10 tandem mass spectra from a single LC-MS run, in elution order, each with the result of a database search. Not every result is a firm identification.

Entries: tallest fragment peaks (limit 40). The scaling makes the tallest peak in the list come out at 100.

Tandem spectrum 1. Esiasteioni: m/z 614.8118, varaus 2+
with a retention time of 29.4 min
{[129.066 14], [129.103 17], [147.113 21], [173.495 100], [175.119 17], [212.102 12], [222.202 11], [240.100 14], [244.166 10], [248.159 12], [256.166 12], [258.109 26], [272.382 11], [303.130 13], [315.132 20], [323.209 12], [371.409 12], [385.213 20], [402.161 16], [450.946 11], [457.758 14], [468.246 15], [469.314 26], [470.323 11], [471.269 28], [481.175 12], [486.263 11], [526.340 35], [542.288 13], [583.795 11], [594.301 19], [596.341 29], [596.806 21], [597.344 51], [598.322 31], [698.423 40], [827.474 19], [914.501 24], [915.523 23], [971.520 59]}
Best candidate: (+27.99)-TQGSETAGPPKK, good
Chemical formula: C51H85N15O20; Calculated mass: 1227.6095 Da
Explained peaks: 129.103 is y1-H2O; 147.113 is y1; 240.100 is b2-H2O; 258.109 is b2; 315.132 is b3; 323.209 is int(PPK); 402.161 is b4; 457.758 is y9(2+); 469.314 is y4; 486.263 is y10(2+); 526.340 is y5; 698.423 is y7; 827.474 is y8; 914.501 is y9; 971.520 is y10

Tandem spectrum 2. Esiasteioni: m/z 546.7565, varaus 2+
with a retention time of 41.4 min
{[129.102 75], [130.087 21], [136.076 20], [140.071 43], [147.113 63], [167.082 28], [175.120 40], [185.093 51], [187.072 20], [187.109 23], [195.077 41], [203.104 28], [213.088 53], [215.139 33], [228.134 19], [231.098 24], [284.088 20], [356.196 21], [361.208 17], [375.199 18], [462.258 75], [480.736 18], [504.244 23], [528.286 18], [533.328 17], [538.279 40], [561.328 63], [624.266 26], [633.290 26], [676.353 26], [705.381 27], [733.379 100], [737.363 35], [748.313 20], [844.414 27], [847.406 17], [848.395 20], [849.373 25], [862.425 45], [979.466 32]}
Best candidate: ETEGDVTS(+27.99)VK, good
Chemical formula: C44H73N11O21; Calculated mass: 1091.4982 Da
Explained peaks: 129.102 is y1-H2O; 130.087 is y1-NH3; 147.113 is y1; 187.072 is int(EG); 203.104 is a2; 213.088 is b2-H2O; 231.098 is b2; 361.208 is y3; 462.258 is y4; 561.328 is y5; 676.353 is y6; 733.379 is y7; 844.414 is y8-H2O; 862.425 is y8

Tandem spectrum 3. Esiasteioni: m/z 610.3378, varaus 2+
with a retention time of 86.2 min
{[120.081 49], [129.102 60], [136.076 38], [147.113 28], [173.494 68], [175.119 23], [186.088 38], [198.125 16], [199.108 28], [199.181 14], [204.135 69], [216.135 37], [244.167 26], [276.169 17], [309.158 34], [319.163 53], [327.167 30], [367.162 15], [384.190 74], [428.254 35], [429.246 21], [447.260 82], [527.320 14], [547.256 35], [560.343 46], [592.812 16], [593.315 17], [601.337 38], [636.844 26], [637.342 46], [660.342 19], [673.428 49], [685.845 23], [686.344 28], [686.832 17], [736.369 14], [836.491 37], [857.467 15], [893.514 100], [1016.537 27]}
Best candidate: (+27.99)-IGQGYLIKDGK, good
Chemical formula: C55H90N14O17; Calculated mass: 1218.6608 Da
Explained peaks: 129.102 is y1-H2O; 136.076 is immonium Y; 147.113 is y1; 186.088 is int(GQ); 199.108 is b2; 204.135 is y2; 309.158 is b3-H2O; 319.163 is y3; 327.167 is b3; 367.162 is b4-NH3; 384.190 is b4; 429.246 is y4-H2O; 447.260 is y4; 547.256 is b5; 560.343 is y5; 601.337 is precursor-H2O(2+); 660.342 is b6; 673.428 is y6; 836.491 is y7; 893.514 is y8; 1016.537 is b9

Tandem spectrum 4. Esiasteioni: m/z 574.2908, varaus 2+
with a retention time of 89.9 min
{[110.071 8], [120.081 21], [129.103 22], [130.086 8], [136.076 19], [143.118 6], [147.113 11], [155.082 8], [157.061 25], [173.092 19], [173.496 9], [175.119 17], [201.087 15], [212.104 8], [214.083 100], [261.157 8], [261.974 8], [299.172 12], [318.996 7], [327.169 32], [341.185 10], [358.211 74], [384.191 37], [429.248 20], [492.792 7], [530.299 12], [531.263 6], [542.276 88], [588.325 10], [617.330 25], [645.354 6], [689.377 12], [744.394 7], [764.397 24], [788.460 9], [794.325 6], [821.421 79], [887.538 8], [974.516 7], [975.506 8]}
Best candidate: (+27.99)-GAGLGFSTAPNK, good
Chemical formula: C50H78N14O17; Calculated mass: 1146.5669 Da
Explained peaks: 120.081 is immonium F; 129.103 is y1-H2O; 130.086 is y1-NH3; 147.113 is y1; 155.082 is int(TA-H2O); 157.061 is b2; 173.092 is int(TA); 212.104 is int(PN); 214.083 is b3; 261.157 is y2; 299.172 is a4; 327.169 is b4; 341.185 is y3-NH3; 358.211 is y3; 384.191 is b5; 429.248 is y4; 530.299 is y5; 531.263 is b6; 617.330 is y6; 764.397 is y7; 821.421 is y8

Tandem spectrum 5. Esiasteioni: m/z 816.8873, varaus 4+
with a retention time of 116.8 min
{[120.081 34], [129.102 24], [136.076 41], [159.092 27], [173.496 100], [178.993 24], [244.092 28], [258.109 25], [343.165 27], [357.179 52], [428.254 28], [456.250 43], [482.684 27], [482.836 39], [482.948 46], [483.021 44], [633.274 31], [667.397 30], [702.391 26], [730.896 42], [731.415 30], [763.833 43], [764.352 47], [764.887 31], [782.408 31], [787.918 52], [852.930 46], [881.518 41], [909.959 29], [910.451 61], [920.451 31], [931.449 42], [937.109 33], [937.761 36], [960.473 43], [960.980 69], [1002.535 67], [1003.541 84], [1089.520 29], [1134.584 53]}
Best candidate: VAGDLPYGWEQETDENGQ(+0.98)VFFVDHINKR, tentative; VAGDLPYGWEQETDEN(+0.98)GQVFFVDHINKR, speculative; VAGDLPYGWEQETDENGQVFFVDHIN(+0.98)KR, speculative
Explained peaks under the best match: 120.081 is immonium F; 136.076 is immonium Y; 159.092 is immonium W; 343.165 is b4; 357.179 is int(AGDL); 428.254 is a5; 456.250 is b5; 633.274 is int(PYGWE); 667.397 is y5; 702.391 is y11(2+); 730.896 is y12(2+); 787.918 is y13(2+); 881.518 is y7; 909.959 is y15(2+); 937.109 is y23(3+); 960.473 is y16(2+); 960.980 is y16(2+) M+1

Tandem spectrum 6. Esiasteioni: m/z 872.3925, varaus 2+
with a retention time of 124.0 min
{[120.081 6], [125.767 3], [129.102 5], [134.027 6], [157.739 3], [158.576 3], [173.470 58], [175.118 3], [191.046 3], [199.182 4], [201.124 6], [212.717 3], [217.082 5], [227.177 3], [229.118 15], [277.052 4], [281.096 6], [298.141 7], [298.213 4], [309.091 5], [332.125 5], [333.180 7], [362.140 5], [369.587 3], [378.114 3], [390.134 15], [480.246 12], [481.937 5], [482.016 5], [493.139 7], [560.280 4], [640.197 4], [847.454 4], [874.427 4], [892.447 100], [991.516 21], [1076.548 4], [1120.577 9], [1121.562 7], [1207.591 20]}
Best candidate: IDC(+58.01)FSEVPTS(+27.99)VFGEK, fair; IDC(+58.01)FSEVPT(+27.99)SVFGEK, speculative
Explained peaks under the best match: 120.081 is immonium F; 129.102 is y1-H2O; 201.124 is a2; 217.082 is int(SE); 229.118 is b2; 277.052 is int(DC(+58.01)); 281.096 is int(C(+58.01)F-CO); 309.091 is int(C(+58.01)F); 333.180 is y3; 362.140 is a3; 390.134 is b3; 480.246 is y4; 874.427 is y8-H2O; 892.447 is y8; 991.516 is y9; 1207.591 is y11

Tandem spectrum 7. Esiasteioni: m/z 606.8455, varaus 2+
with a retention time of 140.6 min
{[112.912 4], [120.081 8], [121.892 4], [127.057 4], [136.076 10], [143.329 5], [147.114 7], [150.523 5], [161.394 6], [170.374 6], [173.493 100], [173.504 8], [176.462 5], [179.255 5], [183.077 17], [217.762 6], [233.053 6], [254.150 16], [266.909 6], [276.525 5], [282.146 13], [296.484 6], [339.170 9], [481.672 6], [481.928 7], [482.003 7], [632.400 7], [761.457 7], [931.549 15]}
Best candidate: (+27.99)-GPVGLEGLLTTK, tentative
Explained peaks: 147.114 is y1; 183.077 is b2; 254.150 is a3; 282.146 is b3; 339.170 is b4; 632.400 is y6; 931.549 is y9

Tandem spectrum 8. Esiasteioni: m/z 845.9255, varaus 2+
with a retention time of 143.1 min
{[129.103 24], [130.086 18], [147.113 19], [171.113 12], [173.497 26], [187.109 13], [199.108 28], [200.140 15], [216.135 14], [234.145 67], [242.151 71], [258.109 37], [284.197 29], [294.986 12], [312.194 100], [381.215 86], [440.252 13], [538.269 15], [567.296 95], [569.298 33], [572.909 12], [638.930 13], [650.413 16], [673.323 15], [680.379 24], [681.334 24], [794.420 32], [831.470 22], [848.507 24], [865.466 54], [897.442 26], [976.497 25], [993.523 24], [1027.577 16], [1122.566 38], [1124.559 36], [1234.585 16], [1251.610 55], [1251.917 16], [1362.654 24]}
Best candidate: (+27.99)-AVLQEEQANLWFSK, good
Chemical formula: C77H115N19O24; Calculated mass: 1689.8362 Da
Explained peaks: 129.103 is y1-H2O; 130.086 is y1-NH3; 147.113 is y1; 171.113 is a2; 199.108 is b2; 216.135 is y2-H2O; 234.145 is y2; 242.151 is int(LQ); 258.109 is int(QE); 284.197 is a3; 312.194 is b3; 381.215 is y3; 440.252 is b4; 567.296 is y4; 569.298 is b5; 680.379 is y5; 681.334 is y11-H2O(2+); 794.420 is y6; 865.466 is y7; 897.442 is b8; 976.497 is y8-NH3; 993.523 is y8; 1122.566 is y9; 1124.559 is b10; 1234.585 is y10-NH3; 1251.610 is y10; 1362.654 is y11-NH3

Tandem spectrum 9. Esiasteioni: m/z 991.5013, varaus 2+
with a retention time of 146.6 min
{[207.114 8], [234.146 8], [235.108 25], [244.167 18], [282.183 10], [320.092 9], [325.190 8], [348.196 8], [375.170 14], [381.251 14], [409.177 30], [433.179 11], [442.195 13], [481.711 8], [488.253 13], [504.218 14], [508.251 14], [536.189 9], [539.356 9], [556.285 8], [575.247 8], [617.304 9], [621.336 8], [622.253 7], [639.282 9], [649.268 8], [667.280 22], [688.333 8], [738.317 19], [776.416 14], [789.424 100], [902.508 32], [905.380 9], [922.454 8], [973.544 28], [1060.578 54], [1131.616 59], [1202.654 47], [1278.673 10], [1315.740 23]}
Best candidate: YAIC(+58.01)SALAASALPALVM(+15.99)S(+27.99)K, good
Chemical formula: C87H144N20O28S2; Calculated mass: 1980.9900 Da
Explained peaks: 207.114 is a2; 235.108 is b2; 282.183 is int(ALP); 320.092 is int(C(+58.01)SA); 348.196 is b3; 381.251 is int(PALV); 409.177 is y3; 433.179 is int(AIC(+58.01)S); 508.251 is y4; 621.336 is y5; 639.282 is a6; 649.268 is b6-H2O; 667.280 is b6; 789.424 is y7; 902.508 is y8; 973.544 is y9; 1060.578 is y10; 1131.616 is y11; 1202.654 is y12; 1315.740 is y13

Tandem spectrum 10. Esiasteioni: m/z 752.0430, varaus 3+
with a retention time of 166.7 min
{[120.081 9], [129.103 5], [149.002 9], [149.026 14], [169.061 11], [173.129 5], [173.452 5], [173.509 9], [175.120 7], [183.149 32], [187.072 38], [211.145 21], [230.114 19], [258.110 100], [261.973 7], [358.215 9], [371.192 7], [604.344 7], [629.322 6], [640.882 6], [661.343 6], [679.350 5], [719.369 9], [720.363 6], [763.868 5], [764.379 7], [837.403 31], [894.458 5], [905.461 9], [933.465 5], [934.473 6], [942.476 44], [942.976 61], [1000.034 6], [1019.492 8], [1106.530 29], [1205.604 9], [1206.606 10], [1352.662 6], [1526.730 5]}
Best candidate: (+27.99)-SAALPIFSSFVSNWDEATKR, fair; S(+27.99)AALPIFSSFVSNWDEATKR, speculative
Explained peaks under the best match: 120.081 is immonium F; 169.061 is b2-H2O; 175.120 is y1; 183.149 is int(LP-CO); 187.072 is b2; 211.145 is int(LP); 230.114 is a3; 258.110 is b3; 358.215 is int(PIF); 371.192 is b4; 604.344 is y5; 679.350 is int(PIFSSF); 719.369 is y6; 720.363 is y12(2+); 763.868 is y13(2+); 837.403 is y14(2+); 905.461 is y7; 933.465 is y16-H2O(2+); 942.476 is y16(2+); 942.976 is y16(2+) M+1; 1019.492 is y8; 1106.530 is y9; 1205.604 is y10; 1206.606 is y10 M+1; 1352.662 is y11; 1526.730 is y13

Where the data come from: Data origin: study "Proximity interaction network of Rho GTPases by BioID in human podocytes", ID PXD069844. The sample comes from Homo sapiens. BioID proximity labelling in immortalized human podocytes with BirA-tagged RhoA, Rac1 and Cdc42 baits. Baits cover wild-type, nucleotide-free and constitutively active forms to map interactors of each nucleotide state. Doxycycline-induced BirA-Rho GTPase, 50 uM biotin 16 h, RIPA lysis, streptavidin pulldown, gel stacking band, trypsin digestion, nanoLC 3 h gradient, Orbitrap Fusion HCD, Mascot search. Recorded for this sample: material: immortalized podocytes, streptavidin pulldown; treatment: BioID bait Cdc42; genotype: wild type. Enzymatic digestion was performed using trypsin. Instrument used: Orbitrap Fusion.